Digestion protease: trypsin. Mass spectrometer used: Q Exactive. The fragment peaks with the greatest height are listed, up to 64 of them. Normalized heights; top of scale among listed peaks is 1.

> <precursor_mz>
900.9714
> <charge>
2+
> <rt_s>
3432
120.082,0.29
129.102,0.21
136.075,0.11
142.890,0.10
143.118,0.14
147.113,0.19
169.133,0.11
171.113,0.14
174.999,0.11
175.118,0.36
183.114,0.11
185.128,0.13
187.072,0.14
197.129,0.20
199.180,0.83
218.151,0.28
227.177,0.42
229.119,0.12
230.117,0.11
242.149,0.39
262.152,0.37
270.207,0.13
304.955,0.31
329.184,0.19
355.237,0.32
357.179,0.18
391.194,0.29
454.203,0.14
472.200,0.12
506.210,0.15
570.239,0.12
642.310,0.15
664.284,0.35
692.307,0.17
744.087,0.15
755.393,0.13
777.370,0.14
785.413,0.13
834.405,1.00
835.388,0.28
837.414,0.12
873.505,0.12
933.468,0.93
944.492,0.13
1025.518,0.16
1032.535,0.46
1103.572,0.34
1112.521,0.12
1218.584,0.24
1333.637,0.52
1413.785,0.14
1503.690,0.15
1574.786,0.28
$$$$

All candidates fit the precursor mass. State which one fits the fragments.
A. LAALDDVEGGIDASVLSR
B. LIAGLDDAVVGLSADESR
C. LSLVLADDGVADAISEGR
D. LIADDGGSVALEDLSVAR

LIAGLDDAVVGLSADESR, candidate B.

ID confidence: almost certain
Assignments: internal-GL-CO = 143.118, internal-GL = 171.113, y1 = 175.118, internal-IA = 185.128, internal-DA = 187.072, a2 = 199.180, b2 = 227.177, internal-LD = 229.119, internal-IAG = 242.149, y2 = 262.152, internal-GLSA = 329.184, b4 = 355.237, internal-AGLD = 357.179, y3 = 391.194, y6 = 664.284, y7 = 777.370, y8 = 834.405, y9 = 933.468, y10 = 1032.535, y11 = 1103.572, y12 = 1218.584, y13 = 1333.637, y16 = 1574.786